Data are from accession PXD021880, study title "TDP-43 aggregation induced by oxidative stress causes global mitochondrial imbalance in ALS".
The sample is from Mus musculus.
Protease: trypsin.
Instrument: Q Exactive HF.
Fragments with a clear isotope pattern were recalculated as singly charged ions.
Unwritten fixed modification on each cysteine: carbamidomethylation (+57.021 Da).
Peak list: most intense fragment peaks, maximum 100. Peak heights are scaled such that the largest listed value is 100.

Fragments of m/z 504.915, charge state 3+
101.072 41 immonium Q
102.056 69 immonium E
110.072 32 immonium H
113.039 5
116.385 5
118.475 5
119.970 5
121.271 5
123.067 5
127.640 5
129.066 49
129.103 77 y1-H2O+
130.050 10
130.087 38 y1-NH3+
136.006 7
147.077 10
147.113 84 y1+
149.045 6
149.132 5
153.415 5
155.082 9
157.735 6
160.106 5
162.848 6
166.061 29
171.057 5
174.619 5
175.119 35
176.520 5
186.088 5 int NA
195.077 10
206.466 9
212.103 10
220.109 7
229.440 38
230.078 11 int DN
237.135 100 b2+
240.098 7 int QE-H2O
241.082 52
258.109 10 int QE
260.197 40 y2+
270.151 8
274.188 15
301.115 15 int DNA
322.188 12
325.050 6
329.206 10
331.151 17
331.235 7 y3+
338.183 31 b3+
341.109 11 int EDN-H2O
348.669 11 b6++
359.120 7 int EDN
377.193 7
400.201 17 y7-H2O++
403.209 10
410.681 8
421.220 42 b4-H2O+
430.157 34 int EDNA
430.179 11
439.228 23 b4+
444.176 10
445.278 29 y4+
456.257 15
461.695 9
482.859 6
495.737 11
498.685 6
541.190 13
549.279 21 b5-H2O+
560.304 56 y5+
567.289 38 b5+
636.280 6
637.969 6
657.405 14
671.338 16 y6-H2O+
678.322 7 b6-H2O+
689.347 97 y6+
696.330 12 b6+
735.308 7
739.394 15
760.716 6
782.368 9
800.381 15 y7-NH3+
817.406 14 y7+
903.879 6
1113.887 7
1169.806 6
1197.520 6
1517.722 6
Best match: VHTTQEQEDNAIK - 99%
Mods: none
Monoisotopic mass: 1511.7216 Da
Explained intensity: 62%
Bonds covered: 11 of 12
Protein match: Proliferation marker protein Ki-67 (Mki67, E9PVX6)
Location: 1627-1639